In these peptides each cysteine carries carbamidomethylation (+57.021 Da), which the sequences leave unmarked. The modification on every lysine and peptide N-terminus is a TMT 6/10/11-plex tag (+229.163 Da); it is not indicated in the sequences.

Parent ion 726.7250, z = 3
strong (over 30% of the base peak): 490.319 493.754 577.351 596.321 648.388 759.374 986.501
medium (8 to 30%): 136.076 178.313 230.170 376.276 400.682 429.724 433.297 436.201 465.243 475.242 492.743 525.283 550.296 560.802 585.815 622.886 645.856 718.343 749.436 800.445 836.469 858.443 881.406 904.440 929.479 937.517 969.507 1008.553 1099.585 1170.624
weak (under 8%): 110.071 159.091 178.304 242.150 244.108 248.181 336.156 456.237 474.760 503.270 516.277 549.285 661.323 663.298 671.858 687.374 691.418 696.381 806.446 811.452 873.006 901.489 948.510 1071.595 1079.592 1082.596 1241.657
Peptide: DELGDVAGLAATSTASGGK (high, 99%)
Precursor mass error: -2.3 ppm
Matched intensity: 50%
Explained peaks:
986.501 b8
577.351 y4
490.319 y3
648.388 y5
759.374 b5
1099.585 b9
433.297 y2
749.436 y6
929.479 b7
836.469 y7
858.443 b6
1170.624 b10
230.170 cleaved tag
937.517 y8
376.276 y1
1008.553 y9
1241.657 b11
1071.595 a9
901.489 a7
1079.592 y10
242.150 internal AGL
Probable second peptide in the scan: DNGM(+15.99)HALIIYDDLSK (3+), giving b4 663.298, y4 691.418, y5 806.446, y6 969.507, y7 1082.596

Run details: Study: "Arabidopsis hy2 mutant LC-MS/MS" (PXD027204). The sample comes from Arabidopsis thaliana. Sample details: strain: Col-4; material: seedlings; genotype: wild type; medium: half-strength Murashige and Skoog, 1% sucrose, agar; fraction: 5. The protein sample was treated with trypsin for digestion. MS instrument: Orbitrap Fusion Lumos | fragmentation: HCD.